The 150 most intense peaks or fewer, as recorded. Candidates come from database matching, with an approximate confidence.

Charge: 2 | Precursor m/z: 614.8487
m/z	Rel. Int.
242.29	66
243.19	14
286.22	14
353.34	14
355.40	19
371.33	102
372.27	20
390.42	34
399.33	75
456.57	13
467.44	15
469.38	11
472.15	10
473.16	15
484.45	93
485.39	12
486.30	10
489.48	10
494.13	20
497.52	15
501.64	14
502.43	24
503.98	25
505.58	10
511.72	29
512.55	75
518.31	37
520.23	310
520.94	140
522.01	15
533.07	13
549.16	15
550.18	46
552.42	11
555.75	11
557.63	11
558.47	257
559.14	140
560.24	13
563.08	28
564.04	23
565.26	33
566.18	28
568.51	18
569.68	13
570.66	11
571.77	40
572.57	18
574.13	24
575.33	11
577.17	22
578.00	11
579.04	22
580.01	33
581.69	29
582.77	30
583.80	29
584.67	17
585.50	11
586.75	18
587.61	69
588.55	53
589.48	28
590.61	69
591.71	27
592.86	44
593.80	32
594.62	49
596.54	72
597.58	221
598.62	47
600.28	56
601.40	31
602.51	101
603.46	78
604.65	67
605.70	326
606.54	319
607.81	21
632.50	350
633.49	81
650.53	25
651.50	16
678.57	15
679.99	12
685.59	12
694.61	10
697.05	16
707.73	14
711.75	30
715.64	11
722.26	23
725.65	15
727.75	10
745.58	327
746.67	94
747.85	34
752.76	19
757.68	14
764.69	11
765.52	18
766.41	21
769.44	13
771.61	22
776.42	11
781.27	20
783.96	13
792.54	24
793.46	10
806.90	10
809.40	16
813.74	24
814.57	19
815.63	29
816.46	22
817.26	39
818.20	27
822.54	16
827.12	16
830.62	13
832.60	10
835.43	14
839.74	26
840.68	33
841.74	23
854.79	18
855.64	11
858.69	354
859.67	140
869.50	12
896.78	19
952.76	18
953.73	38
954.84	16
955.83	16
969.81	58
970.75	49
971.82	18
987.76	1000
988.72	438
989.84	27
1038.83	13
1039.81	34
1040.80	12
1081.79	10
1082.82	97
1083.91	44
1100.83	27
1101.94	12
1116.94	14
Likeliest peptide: IKELINQGGEK (confidence 99%)
Molecular formula: C53H93N15O18
Calculated mass: 1227.6823 Da
Precursor error: +0.4 ppm
Intensity explained: 53%
Bonds covered: 9 of 10
Measured neutral mass: 1227.683 Da
Peak identities: 242.29: b(2), 371.33: b(3), 390.42: y(4), 484.45: b(4), 485.39: b(4) 13C, 558.47: y(10)++, 597.58: b(5), 598.62: b(5) 13C, 605.70: p-H2O++, 632.50: y(6), 633.49: y(6) 13C, 711.75: b(6), 745.58: y(7), 746.67: y(7) 13C, 839.74: b(7), 840.68: y(8)-H2O, 841.74: y(8)-H2O 13C, 858.69: y(8), 859.67: y(8) 13C, 953.73: b(9), 954.84: b(9) 13C, 987.76: y(9), 988.72: y(9) 13C, 1082.82: b(10), 1083.91: b(10) 13C

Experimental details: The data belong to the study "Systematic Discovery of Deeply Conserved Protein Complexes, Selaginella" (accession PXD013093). Species: Selaginella moellendorffii. The digest was prepared with trypsin. MS/MS acquired on Orbitrap Fusion Lumos. Fragments were measured at unit resolution, so match them within 0.5 m/z.